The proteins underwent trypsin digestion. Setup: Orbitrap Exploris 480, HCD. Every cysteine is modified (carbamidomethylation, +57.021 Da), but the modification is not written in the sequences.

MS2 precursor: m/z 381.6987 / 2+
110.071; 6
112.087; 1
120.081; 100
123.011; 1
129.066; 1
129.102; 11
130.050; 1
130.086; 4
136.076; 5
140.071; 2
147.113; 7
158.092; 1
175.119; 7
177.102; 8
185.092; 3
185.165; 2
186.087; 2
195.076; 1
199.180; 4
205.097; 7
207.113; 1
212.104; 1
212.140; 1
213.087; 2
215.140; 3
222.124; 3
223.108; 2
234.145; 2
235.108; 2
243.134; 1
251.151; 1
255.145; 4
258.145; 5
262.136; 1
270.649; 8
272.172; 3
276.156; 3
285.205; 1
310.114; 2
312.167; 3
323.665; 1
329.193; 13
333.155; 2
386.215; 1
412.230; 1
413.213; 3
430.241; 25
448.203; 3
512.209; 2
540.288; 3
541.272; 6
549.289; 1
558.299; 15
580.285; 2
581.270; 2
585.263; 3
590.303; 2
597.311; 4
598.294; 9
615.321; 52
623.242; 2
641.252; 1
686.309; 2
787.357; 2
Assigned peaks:
- 120.081: imm F
- 615.321: y6
- 430.241: y4
- 558.299: y5
- 329.193: y3
- 598.294: y6-NH3
- 270.649: y5-H2O 2+
- 177.102: a2
- 205.097: b2
- 175.119: y1
- 541.272: y5-NH3
- 255.145: y2-NH3
- 597.311: y6-H2O
- 312.167: y3-NH3
- 540.288: y5-H2O
- 272.172: y2
- 413.213: y4-NH3
- 333.155: b3
- 186.087: GQ internal
- 207.113: y4-NH3 2+
- 112.087: imm R-NH3
- 158.092: y1-NH3
- 412.230: y4-H2O
Top candidate: FGQTGPR - very strong
Elemental formula: C33H51N11O10; Calculated monoisotopic mass: 761.3820 Da; Matched intensity: 73%; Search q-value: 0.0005; Order not fixed by the main ion series: none
Probable co-eluting peptide: LLETTHGDEK (3+, m/z 381.53): y1 147.113, y2 276.156, y4 448.203, y5 585.263, y6 686.309, y7 787.357